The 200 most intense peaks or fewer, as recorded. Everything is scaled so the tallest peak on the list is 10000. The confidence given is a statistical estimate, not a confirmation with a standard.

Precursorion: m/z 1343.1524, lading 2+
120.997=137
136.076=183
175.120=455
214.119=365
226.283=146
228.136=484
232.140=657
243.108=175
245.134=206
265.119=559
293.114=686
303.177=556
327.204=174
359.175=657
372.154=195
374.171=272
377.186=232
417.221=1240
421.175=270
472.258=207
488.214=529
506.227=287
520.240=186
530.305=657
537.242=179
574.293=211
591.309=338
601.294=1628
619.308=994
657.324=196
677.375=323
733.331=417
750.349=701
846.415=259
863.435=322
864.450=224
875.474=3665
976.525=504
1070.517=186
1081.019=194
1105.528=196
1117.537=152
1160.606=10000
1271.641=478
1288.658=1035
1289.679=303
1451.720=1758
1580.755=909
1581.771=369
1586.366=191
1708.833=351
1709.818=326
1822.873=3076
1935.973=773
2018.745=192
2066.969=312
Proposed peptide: EYVNLMINQEYQPSTPTFLNAGR
Reliability: 99%
Close rivals: none
Precursor mass error: -0.1 ppm | Matched intensity: 92% | Bonds covered: 18 of 22 | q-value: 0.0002 | Taxon: Bacillus subtilis | Measured neutral mass: 2684.290 Da
Fragment matches: 136.076 imm Y; 175.120 y1+; 214.119 internal-VN; 228.136 internal-NL; 232.140 y2+; 243.108 internal-NQ; 245.134 internal-LM; 265.119 a2+; 293.114 b2+; 303.177 y3+; 327.204 internal-VNL; 359.175 internal-NLM; 372.154 internal-NQE; 374.171 b3-H2O+; 417.221 y4+; 421.175 internal-QEY; 472.258 internal-NLMI; 488.214 b4-H2O+; 506.227 b4+; 530.305 y5+; 601.294 b5-H2O+; 619.308 b5+; 677.375 y6+; 733.331 b6-NH3+; 750.349 b6+; 846.415 b7-NH3+; 863.435 b7+; 875.474 y8+; 976.525 y9+; 1105.528 b9+; 1160.606 y11+; 1271.641 y12-NH3+; 1288.658 y12+; 1451.720 y13+; 1580.755 y14+; 1581.771 y14+ isotope; 1708.833 y15+; 1822.873 y16+; 1935.973 y17+; 2066.969 y18+

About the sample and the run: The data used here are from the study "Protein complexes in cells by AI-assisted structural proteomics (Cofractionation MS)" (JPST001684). Source species: Bacillus subtilis subsp. subtilis str. 168. Sample details: strain: 168. Peptides were generated by digestion with trypsin. The instrument used was Q Exactive.